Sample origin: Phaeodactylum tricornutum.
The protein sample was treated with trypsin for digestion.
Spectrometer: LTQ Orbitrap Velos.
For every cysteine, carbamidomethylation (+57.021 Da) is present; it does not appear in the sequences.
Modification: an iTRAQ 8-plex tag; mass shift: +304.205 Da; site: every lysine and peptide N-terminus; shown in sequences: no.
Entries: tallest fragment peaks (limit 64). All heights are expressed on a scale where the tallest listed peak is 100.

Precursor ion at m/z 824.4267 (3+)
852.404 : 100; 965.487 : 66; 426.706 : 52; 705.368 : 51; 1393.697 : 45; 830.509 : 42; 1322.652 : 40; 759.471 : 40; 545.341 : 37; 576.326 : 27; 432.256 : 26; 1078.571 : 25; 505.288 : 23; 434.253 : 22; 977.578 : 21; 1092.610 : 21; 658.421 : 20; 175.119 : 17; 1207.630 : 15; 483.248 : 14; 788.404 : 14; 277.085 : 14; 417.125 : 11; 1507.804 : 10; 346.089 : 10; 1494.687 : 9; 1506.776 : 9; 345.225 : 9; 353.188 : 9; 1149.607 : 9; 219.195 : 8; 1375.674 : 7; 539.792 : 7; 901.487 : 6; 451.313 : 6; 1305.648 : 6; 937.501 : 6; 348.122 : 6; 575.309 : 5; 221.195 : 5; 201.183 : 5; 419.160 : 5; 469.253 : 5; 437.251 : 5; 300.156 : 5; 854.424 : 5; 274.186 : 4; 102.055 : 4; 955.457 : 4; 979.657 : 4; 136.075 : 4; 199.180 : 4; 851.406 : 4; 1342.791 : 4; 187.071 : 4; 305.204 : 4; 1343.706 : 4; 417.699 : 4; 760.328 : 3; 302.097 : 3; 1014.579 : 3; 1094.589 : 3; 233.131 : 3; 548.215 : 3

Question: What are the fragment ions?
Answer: 175.119 = y_1 +R; 274.186 = y_2 +V; 345.225 = y_3 +A; 432.256 = y_4 +S; 545.341 = y_5 +I; 658.421 = y_6 +I; 759.471 = y_7 +T; 830.509 = y_8 +A; 977.578 = y_9 +F; 1092.610 = y_10 +N(deam); 1207.630 = y_11 +D; 1322.652 = y_12 +D; 1393.697 = y_13 +A; 1506.776 = y_14 +L; 434.253 = b_1 +E; 505.288 = b_2 +A; 576.326 = b_3 +A; 705.368 = b_4 +E; 852.404 = b_5 +M(ox); 965.487 = b_6 +I; 1078.571 = b_7 +L; 1149.607 = b_8 +A; 1494.687 = b_11 +DDN(deam); 1375.674 = y_13-18; 788.404 = b_5-64; 901.487 = b_6-64; 1014.579 = b_7-64; 187.071 = AD internal; 277.085 = EM(ox) internal; 300.156 = LAD internal; 302.097 = ADD internal; 346.089 = DDN(deam) internal; 348.122 = AEM(ox) internal; 417.125 = ADDN(deam) internal; 419.160 = AAEM(ox) internal; 102.055 = imm. E

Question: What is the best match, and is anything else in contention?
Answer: EAAEM(ox)ILADDN(deam)FATIISAVR
How sure: confident